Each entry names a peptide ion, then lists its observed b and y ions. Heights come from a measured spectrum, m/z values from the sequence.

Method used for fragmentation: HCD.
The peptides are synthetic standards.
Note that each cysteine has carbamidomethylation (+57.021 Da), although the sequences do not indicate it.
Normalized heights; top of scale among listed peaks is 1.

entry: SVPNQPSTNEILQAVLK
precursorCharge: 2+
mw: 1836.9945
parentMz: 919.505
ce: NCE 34
147.1128: 0.114 = y1+
187.1077: 0.029 = b2+
260.1969: 0.137 = y2+
284.1605: 0.009 = b3+
359.2653: 0.064 = y3+
398.2034: 0.011 = b4+
430.3024: 0.091 = y4+
526.2620: 0.020 = b5+
558.3610: 0.082 = y5+
656.8772: 0.068 = y12++
671.4450: 0.153 = y6+
784.5291: 0.099 = y7+
826.4543: 0.149 = y15++
913.5717: 0.076 = y8+
1027.6146: 0.092 = y9+
1128.6624: 0.075 = y10+
1215.6943: 0.096 = y11+
1312.7471: 1.000 = y12+
1408.7067: 0.010 = b13+
1440.8057: 0.038 = y13+
1554.8486: 0.028 = y14+
1651.9014: 0.022 = y15+

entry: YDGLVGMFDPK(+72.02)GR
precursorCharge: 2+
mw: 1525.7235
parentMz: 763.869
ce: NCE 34
175.1190: 0.167 = y1+
232.1404: 0.034 = y2+
279.0975: 0.175 = b2+
336.1190: 0.512 = b3+
432.2565: 0.011 = y3+
449.2031: 0.070 = b4+
529.3093: 1.000 = y4+
644.3362: 0.067 = y5+
791.4046: 0.170 = y6+
922.4451: 0.088 = y7+
979.4666: 0.754 = y8+
1078.5350: 0.381 = y9+
1191.6190: 0.016 = y10+
1248.6405: 0.045 = y11+
1363.6675: 0.020 = y12+

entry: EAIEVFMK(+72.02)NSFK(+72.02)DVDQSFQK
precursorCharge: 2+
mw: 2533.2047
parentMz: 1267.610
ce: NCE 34
147.1128: 0.258 = y1+
201.0870: 0.840 = b2+
314.1711: 0.641 = b3+
422.2398: 0.524 = y3+
443.2137: 0.607 = b4+
509.2718: 0.597 = y4+
542.2820: 0.295 = b5+
637.3304: 0.894 = y5+
752.3574: 1.000 = y6+
851.4258: 0.380 = y7+
966.4527: 0.818 = y8+
1166.5688: 0.670 = y9+
1400.6692: 0.456 = y11+
1514.7122: 0.354 = y12+
1714.8282: 0.454 = y13+

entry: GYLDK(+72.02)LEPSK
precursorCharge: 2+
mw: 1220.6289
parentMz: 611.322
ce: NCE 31
147.1128: 0.200 = y1+
221.0921: 0.542 = b2+
234.1448: 0.196 = y2+
331.1976: 1.000 = y3+
334.1761: 0.063 = b3+
387.2238: 0.028 = y6++
446.2266: 0.042 = b7++
449.2031: 0.112 = b4+
460.2402: 0.174 = y4+
501.2793: 0.077 = y8++
538.2689: 0.036 = b9++
573.3243: 0.181 = y5+
762.4033: 0.021 = b6+
773.4404: 0.265 = y6+
888.4673: 0.576 = y7+
1001.5513: 0.287 = y8+
1075.5306: 0.010 = b9+